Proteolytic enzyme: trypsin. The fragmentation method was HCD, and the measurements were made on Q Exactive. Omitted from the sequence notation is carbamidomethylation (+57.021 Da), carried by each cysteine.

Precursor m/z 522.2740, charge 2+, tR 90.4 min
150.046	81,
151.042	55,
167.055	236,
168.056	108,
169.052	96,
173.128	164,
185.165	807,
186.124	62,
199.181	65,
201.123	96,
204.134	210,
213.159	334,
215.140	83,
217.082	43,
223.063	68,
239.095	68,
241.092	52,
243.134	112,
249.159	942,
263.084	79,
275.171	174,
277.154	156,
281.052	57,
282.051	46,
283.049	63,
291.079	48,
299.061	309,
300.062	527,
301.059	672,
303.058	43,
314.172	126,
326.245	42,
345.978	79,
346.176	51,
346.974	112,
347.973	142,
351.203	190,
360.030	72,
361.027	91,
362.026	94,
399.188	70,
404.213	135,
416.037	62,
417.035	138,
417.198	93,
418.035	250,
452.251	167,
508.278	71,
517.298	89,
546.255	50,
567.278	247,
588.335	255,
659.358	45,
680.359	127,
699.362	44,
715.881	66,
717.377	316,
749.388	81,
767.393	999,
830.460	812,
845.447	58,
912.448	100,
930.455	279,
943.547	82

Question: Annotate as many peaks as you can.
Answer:
y2 +GK	204.134
y3 +F	351.203
y4 +T	452.251
y5 +D	567.278
y6 +I	680.359
y7 +S	767.393
y8 +Y	930.455
b2 +LY	277.154
y2-H2O	186.124
y7-H2O	749.388
y8-H2O	912.448
b3-H2O	346.176
a2	249.159
int(SIDT)	417.198

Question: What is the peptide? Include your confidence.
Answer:
1) LYSIDTFGK | firm

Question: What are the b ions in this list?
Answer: b2.

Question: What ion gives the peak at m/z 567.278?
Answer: The annotation at m/z 567.278 is y5, which stands for the last 5 residues (DTFGK), charge 1+.